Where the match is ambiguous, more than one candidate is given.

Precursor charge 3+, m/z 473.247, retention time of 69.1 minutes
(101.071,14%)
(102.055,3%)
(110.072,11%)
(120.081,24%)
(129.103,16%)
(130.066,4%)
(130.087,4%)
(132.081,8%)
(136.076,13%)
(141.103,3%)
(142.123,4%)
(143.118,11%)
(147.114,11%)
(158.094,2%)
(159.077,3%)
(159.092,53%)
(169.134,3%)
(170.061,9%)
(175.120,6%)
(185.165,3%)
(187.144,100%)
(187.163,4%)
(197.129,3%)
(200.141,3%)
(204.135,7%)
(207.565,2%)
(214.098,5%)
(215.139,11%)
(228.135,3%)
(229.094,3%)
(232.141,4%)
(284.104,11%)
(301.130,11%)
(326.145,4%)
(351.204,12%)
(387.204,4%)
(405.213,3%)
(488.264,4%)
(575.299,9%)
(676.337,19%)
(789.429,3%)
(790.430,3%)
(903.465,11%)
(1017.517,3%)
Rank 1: TLWNNLTSHFGK
P(correct): 99%
Lower-ranked matches: n/a
From protein: Ribosomal RNA small subunit methyltransferase A (rsmA, P59156)
Measured neutral mass: 1416.719 Da
Order not fixed by the main ion series: T1-L2
Peak labels: 110.07 = immonium H, 120.08 = immonium F, 129.10 = y1-H2O, 130.09 = y1-NH3, 147.11 = y1, 159.09 = immonium W, 187.14 = a2, 197.13 = b2-H2O, 200.14 = int(NL-CO), 204.14 = y2, 215.14 = b2, 228.14 = int(NL), 229.09 = int(NN), 301.13 = int(WN), 326.15 = int(TSH), 351.20 = y3, 488.26 = y4, 575.30 = y5, 676.34 = y6, 789.43 = y7, 903.47 = y8, 1017.52 = y9

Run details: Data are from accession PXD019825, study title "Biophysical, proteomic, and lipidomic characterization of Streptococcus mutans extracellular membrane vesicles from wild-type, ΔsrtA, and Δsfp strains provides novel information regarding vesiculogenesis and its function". Taxon: Streptococcus mutans serotype C. Digestion was done with trypsin. The spectra were recorded on Q Exactive HF.